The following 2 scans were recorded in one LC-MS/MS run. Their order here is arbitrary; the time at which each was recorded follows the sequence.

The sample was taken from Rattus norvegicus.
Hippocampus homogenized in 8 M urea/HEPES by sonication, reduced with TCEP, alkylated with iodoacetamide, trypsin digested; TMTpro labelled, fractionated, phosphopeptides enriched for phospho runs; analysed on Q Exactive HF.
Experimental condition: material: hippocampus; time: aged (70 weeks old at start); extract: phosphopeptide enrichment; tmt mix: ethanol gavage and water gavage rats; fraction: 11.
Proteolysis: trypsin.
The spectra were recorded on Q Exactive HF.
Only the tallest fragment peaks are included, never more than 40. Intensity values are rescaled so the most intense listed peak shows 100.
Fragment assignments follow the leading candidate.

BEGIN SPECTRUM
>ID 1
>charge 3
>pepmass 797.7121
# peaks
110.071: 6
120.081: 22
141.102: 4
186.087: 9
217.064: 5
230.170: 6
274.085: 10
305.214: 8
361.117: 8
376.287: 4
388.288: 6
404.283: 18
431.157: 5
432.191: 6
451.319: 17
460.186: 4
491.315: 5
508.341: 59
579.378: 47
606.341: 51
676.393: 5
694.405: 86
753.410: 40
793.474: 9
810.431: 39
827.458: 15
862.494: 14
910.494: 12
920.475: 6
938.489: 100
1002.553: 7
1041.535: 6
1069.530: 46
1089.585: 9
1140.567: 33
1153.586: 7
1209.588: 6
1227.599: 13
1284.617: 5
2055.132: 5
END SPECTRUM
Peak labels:
- 451.319: y(1) +K(tmtpro)
- 508.341: y(2) +G
- 579.378: y(3) +A
- 694.405: y(4) +D
- 793.474: y(5) +V
- 404.283: b(1) +(tmtpro)-V
- 491.315: b(2) +S
- 606.341: b(3) +D
- 753.410: b(4) +F
- 810.431: b(5) +G
- 938.489: b(6) +Q
- 1069.530: b(7) +M
- 1140.567: b(8) +A
- 1227.599: b(9) +S
- 1284.617: b(10) +G
- 676.393: y(4)-H2O
- 862.494: y(6)-H3PO4
- 1153.586: y(9)-H3PO4
- 920.475: b(6)-H2O
- 1209.588: b(9)-H2O
- 376.287: a(1)
- 910.494: a(6)
- 1041.535: a(7)
- 186.087: internal-GQ
- 120.081: immonium F
- 305.214: intact tag
Assignment: (tmtpro)-VSDFGQMASGM(ox)S(ph)VDAGK(tmtpro)
Probability: 99%
Lower-ranked matches: -
RT: 92.0 min

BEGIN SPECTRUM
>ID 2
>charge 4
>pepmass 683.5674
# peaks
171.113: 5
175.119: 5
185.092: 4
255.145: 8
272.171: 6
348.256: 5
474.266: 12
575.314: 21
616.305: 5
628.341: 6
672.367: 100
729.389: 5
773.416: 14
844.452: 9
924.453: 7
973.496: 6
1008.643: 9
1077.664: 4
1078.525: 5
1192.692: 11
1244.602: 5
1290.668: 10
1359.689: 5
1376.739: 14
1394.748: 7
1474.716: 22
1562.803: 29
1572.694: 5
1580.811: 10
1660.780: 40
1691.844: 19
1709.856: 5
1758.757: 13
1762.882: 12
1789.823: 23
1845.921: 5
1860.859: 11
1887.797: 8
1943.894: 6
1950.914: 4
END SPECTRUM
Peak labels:
- 175.119: y(1) +R
- 272.171: y(2) +P
- 474.266: y(4) +TT
- 575.314: y(5) +T
- 672.367: y(6) +P
- 773.416: y(7) +T
- 844.452: y(8) +A
- 973.496: y(9) +E
- 1008.643: b(3) +(tmtpro)-K(tmtpro)RD
- 1290.668: b(5) +S(ph)D
- 1572.694: b(7) +S(ph)D
- 1758.757: b(9) +AD
- 1887.797: b(10) +E
- 255.145: y(2)-NH3
- 1077.664: b(4)-H3PO4
- 1192.692: b(5)-H3PO4
- 1359.689: b(6)-H3PO4
- 1474.716: b(7)-H3PO4
- 1660.780: b(9)-H3PO4
- 1789.823: b(10)-H3PO4
- 1860.859: b(11)-H3PO4
Assignment: (tmtpro)-K(tmtpro)RDS(ph)DS(ph)DADEATPTTTPR
Probability: 99%
Lower-ranked matches: -
RT: 44.0 min